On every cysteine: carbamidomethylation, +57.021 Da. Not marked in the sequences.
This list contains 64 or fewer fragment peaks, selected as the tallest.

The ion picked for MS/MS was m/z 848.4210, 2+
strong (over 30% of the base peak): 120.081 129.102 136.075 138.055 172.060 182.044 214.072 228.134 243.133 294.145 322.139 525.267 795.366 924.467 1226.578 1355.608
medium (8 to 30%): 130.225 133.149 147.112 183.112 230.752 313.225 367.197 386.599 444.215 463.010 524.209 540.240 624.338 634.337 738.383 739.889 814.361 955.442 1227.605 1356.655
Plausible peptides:
#1 GAVIESSQWNVGTGYK: 0.99
Modifications: none
Molecular formula: C75H114N20O25
Error: +0.6 ppm
Explained intensity: 43%
Cleavages seen: 9 of 15
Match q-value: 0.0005
Order not shown by the fragments: G1-V3, S6-Q8, G12-T13, G14-Y15
Assigned peaks: y1-H2O = 129.10 | imm(Y) = 136.08 | y1 = 147.11 | b3 = 228.13 | int(TGY) = 322.14 | y3 = 367.20 | y5 = 525.27 | y6 = 624.34 | y7 = 738.38 | y8 = 924.47 | y11 = 1226.58 | y12 = 1355.61

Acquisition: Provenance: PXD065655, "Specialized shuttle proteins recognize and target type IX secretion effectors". Taxonomy: Flavobacterium johnsoniae. The study asks which PorP/SprF-like shuttle proteins recognize Type B C-terminal domains (CTDs) of type IX secretion substrates in Flavobacterium johnsoniae. Strains producing sfGFP fused to various CTDs, or periplasmic sfGFP as a control, were cross-linked and anti-GFP pull-downs were analysed by label-free quantitative proteomics, with three biological replicates each injected three times. Digestion of the proteins employed trypsin. Acquisition was done on Q Exactive Plus. Where isotope peaks gave a fragment's charge, it was converted to its singly charged m/z.